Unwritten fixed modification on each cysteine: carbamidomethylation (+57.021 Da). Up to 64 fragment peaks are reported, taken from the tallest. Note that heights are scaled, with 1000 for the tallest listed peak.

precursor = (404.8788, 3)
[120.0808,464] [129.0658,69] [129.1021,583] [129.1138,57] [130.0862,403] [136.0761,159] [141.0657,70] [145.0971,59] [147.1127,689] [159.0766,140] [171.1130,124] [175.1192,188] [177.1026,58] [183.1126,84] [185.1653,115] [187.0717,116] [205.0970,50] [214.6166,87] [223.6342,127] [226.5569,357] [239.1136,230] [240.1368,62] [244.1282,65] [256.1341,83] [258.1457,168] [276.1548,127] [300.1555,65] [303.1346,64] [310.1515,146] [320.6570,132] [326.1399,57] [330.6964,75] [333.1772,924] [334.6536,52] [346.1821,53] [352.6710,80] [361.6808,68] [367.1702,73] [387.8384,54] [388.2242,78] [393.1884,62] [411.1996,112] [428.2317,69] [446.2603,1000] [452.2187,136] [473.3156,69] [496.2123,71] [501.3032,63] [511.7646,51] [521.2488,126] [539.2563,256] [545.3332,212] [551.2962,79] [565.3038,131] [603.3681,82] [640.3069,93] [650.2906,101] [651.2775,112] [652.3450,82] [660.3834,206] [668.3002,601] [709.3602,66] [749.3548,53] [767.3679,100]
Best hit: ATHTQEVLGEK
ID confidence: 99%
Close rivals: none
Mods: none | Formula: C51H85N15O19 | Precursor mass error: -0.0 ppm | Explained intensity: 66% | Cleavages seen: 8 of 10
Peak labels: 147.1127 is y1; 276.1548 is y2; 333.1772 is y3; 446.2603 is y4; 223.6342 is y4^2; 545.3332 is y5; 310.1515 is b3; 411.1996 is b4; 539.2563 is b5; 668.3002 is b6; 334.6536 is b6^2; 767.3679 is b7; 129.1021 is y1-H2O; 130.0862 is y1-NH3; 258.1457 is y2-H2O; 511.7646 is y9-H2O^2; 393.1884 is b4-H2O; 521.2488 is b5-H2O; 650.2906 is b6-H2O; 651.2775 is b6-NH3; 326.1399 is b6-NH3^2; 749.3548 is b7-H2O; 145.0971 is a2; 640.3069 is a6; 159.0766 is internal GE-CO; 171.1130 is internal LG; 187.0717 is internal GE; 239.1136 is internal TH; 300.1555 is internal LGE; 367.1702 is internal HTQ; 496.2123 is internal HTQE

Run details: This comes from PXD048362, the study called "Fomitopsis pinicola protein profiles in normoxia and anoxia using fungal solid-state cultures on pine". The sample was taken from Fomitopsis pinicola. The digestion used trypsin. Acquisition instrument: Orbitrap Exploris 480.